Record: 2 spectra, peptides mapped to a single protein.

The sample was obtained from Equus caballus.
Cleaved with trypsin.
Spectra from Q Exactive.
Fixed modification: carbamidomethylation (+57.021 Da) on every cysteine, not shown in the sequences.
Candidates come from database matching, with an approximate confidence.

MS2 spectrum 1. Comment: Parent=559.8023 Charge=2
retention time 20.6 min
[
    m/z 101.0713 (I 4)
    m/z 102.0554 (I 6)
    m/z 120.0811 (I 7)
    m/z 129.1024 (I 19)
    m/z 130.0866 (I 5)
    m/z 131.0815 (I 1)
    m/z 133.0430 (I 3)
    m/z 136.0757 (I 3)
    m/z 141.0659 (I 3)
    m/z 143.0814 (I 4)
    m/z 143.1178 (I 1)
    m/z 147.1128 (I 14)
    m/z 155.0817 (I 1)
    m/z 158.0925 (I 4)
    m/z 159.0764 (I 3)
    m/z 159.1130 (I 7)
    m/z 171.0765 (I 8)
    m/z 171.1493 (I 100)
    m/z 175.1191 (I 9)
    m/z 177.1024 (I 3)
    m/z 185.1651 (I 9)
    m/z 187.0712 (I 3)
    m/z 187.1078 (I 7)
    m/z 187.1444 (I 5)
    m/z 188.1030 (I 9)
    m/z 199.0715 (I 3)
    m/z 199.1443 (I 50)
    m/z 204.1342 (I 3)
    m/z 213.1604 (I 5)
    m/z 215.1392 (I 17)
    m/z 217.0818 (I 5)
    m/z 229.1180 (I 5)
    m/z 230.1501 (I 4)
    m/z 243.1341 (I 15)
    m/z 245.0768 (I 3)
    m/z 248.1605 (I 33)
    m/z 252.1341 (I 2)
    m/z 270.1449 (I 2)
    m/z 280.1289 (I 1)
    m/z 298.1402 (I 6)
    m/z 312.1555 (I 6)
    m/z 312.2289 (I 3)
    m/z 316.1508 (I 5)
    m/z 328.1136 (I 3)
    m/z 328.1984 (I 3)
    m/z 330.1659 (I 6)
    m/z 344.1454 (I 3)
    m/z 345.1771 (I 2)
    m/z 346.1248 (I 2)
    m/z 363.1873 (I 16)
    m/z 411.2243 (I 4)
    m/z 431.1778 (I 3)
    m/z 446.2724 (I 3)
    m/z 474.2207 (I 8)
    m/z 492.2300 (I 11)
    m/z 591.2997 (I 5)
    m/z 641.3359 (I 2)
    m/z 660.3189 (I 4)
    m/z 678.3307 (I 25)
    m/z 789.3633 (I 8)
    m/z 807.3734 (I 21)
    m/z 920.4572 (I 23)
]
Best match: VVIESVQ[Deamidated]DTK
Certainty: firm, 99%
Alternatives: none
Annotation:
immonium E 102.0554
y1-H2O 129.1024
y1-NH3 130.0866
y1 147.1128
int(SV-CO) 159.1130
a2 171.1493
int(VI-CO) 185.1651
int(SV) 187.1078
int(ES-H2O) 199.0715
b2 199.1443
int(VI) 213.1604
int(IE-CO) 215.1392
int(ES) 217.0818
int(VQ[Deamidated]) 229.1180
y2-H2O 230.1501
int(IE) 243.1341
int(Q[Deamidated]D) 245.0768
y2 248.1605
int(ESV-H2O) 298.1402
int(IES-H2O) 312.1555
b3 312.2289
int(ESV) 316.1508
int(Q[Deamidated]DT-H2O) 328.1136
int(IES) 330.1659
int(VQ[Deamidated]D) 344.1454
y3-H2O 345.1771
int(Q[Deamidated]DT) 346.1248
y3 363.1873
int(SVQ[Deamidated]D) 431.1778
y4-H2O 474.2207
y4 492.2300
y5 591.2997
y6-H2O 660.3189
y6 678.3307
y7-H2O 789.3633
y7 807.3734
y8 920.4572

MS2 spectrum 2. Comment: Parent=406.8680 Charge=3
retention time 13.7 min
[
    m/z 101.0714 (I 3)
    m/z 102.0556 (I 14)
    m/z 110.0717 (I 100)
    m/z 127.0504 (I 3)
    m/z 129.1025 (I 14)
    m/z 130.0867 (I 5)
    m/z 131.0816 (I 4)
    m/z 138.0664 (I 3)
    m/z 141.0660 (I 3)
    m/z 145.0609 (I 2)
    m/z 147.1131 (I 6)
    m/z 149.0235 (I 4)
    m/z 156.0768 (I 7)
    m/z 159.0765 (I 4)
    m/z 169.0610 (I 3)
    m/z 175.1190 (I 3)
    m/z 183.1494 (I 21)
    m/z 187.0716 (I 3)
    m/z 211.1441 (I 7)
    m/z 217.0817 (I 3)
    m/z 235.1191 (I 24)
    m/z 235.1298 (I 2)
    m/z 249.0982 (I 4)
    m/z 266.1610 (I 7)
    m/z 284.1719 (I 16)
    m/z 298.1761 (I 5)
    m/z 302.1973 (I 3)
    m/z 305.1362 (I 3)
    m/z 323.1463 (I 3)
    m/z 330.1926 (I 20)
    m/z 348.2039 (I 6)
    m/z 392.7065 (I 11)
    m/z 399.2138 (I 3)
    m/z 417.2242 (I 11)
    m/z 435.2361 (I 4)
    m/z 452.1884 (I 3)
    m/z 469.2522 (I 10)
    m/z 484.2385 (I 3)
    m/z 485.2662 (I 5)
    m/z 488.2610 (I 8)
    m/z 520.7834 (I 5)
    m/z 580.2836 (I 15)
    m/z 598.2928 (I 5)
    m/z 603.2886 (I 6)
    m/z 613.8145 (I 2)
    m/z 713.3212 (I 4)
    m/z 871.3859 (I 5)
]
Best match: HPLSADEGQHK
Certainty: firm, 99%
Alternatives: none
Annotation:
immonium Q 101.0714
immonium E 102.0556
immonium H 110.0717
y1-H2O 129.1025
y1-NH3 130.0867
int(SA-CO) 131.0816
int(SA-H2O) 141.0660
y1 147.1131
int(SA) 159.0765
int(PL-CO) 183.1494
int(AD) 187.0716
int(PL) 211.1441
b2 235.1191
y4^2 235.1298
y2-H2O 266.1610
y2 284.1719
int(PLS) 298.1761
int(GQH) 323.1463
b3-H2O 330.1926
b3 348.2039
b4-H2O 417.2242
b4 435.2361
int(EGQH) 452.1884
y4 469.2522
int(PLSAD) 484.2385
b5-H2O 488.2610
y5-H2O 580.2836
y5 598.2928
b6-H2O 603.2886
y6 713.3212
y8 871.3859

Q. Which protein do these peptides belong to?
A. Collagen alpha-1(XIV) chain (COL14A1, A0A9L0RD15).